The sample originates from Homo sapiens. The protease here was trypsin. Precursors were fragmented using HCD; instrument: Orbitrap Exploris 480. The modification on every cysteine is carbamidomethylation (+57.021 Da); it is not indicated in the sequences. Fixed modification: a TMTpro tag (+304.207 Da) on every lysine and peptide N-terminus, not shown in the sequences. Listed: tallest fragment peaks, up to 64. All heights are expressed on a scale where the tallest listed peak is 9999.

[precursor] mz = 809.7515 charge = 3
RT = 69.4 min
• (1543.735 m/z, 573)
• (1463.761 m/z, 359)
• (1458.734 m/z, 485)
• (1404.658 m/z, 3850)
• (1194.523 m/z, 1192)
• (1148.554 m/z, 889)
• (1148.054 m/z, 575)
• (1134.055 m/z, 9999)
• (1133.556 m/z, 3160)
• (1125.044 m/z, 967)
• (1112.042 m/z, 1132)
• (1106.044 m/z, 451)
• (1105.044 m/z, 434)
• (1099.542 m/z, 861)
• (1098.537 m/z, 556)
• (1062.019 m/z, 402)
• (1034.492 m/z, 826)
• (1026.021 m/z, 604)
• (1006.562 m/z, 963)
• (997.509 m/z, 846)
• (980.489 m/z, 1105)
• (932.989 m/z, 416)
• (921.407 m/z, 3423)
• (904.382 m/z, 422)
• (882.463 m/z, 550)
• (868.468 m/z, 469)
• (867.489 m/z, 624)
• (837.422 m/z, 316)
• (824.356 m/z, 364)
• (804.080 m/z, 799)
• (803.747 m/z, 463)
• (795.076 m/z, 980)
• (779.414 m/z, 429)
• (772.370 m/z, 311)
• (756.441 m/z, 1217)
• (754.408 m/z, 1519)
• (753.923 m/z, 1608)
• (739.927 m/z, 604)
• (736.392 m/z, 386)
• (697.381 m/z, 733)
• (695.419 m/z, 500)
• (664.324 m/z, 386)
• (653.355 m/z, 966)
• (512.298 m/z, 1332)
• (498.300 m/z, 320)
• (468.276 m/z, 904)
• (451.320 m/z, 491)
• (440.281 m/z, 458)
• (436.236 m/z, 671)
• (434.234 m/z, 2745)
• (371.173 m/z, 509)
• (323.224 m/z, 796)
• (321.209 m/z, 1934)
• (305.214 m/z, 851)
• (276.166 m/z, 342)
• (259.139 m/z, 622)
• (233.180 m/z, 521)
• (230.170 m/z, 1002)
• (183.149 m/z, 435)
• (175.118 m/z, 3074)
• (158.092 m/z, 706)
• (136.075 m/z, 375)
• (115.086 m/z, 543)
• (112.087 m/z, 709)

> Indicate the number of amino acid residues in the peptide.
It contains 18 residues.

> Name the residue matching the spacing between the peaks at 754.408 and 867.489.
The gap comes to 113.081. The residue that fits is leucine or isoleucine (L/I), residue mass 113.084.

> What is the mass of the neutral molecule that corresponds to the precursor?
2426.233 Da, which is the difference m/z − 1.00728 multiplied by 3.

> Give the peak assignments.
112.09 imm(R-NH3) | 136.08 imm(Y) | 158.09 y1-NH3 | 175.12 y1 | 259.14 y2-NH3 | 276.17 y2 | 305.21 cleaved tag | 371.17 internal PIC | 434.23 y4 | 440.28 a1 | 468.28 b1 | 512.30 b6(2+) | 653.36 b3 | 664.32 y6 | 697.38 b9(2+) | 736.39 b4-H2O | 753.92 b10(2+) | 754.41 b4 | 772.37 y13-NH3(2+) | 803.75 parent-H2O(3+) | 804.08 parent-NH3(3+) | 824.36 y7 | 837.42 y14(2+) | 867.49 b5 | 882.46 b12(2+) | 904.38 y8-NH3 | 921.41 y8 | 932.99 b13(2+) | 980.49 y17(2+) | 997.51 b14(2+) | 1006.56 b6-NH3 | 1026.02 b15(2+) | 1034.49 y9 | 1194.52 y10 | 1404.66 y12 | 1543.74 y13-NH3

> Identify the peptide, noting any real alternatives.
YGQTIRPICLPCTEGTTR
ID confidence: 99%

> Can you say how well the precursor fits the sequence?
Theory gives m/z 809.7530; the error is then -1.8 ppm.

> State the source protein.
Complement factor B (CFB, P00751), residues 588 to 605.

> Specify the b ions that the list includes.
b1, b3, b4, b5, b6, b9, b10, b12, b13, b14 and b15.